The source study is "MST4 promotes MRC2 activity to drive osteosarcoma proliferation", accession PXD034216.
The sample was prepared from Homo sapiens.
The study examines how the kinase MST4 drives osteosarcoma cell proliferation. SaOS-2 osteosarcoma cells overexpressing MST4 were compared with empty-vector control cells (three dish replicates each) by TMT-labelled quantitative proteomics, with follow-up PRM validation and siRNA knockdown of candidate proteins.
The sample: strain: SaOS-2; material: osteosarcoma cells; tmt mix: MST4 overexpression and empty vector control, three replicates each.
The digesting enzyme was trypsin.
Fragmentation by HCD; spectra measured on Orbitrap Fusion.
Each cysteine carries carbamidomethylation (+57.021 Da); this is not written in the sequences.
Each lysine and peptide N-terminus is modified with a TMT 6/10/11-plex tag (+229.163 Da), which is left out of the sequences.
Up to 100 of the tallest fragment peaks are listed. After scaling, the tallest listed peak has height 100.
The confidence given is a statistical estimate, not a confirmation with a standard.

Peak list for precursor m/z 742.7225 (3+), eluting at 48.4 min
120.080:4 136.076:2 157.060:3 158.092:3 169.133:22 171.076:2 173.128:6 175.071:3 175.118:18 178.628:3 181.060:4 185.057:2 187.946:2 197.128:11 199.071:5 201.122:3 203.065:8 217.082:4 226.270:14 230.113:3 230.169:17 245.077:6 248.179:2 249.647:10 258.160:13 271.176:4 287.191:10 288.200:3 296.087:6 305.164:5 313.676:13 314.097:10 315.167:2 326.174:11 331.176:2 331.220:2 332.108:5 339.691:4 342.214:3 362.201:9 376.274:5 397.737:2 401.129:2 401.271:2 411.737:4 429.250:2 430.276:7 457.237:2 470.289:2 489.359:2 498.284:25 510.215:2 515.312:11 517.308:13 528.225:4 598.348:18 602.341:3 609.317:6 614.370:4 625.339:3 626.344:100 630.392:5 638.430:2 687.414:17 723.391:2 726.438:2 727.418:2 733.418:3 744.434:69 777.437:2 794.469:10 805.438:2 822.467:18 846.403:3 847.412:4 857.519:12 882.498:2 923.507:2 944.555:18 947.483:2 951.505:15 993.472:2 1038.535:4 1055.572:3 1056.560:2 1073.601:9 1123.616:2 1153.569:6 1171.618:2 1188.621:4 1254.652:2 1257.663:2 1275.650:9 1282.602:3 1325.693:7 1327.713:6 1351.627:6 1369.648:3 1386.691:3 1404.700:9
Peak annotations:
158.092	y1-NH3
169.133	int. PV-CO
173.128	int. SL-CO
175.071	int. SD-CO
175.118	y1
185.057	int. SD-H2O
197.128	int. PV
199.071	int. ES-H2O
201.122	int. SL
203.065	int. SD
217.082	int. ES
230.113	int. SAA
230.169	intact tag
245.077	int. DE
271.176	y2-NH3
287.191	b1
288.200	y2
314.097	int. ESD-H2O
315.167	int. SLGG
332.108	int. ESD
342.214	y3-NH3
430.276	y4
470.289	a3
498.284	b3
517.308	y5
528.225	int. PVESD
598.348	a4
609.317	b4-NH3
626.344	b4
630.392	y6
687.414	y7
723.391	b5
727.418	y8-NH3
744.434	y8
794.469	a6
805.438	b6-NH3
822.467	b6
857.519	y9
923.507	a7
944.555	y10
951.505	b7
1038.535	b8
1055.572	y11-H2O
1056.560	y11-NH3
1073.601	y11
1153.569	b9
1188.621	y12
1275.650	y13
1282.602	b10
1351.627	b11-H2O
1369.648	b11
1386.691	y14-H2O
1404.700	y14
Top candidate: GPNQPVESDESLGGLSAALR
Estimated confidence: firm, 99%
Chemical formula: C91[13C]4H157N26[15N]O34; Calculated monoisotopic mass: 2225.1491 Da; Mass error: -1.5 ppm; Intensity explained: 74%; Cleavages seen: 17 of 19; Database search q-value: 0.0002; Taxon: Homo sapiens; Order taken from the database: P2-N3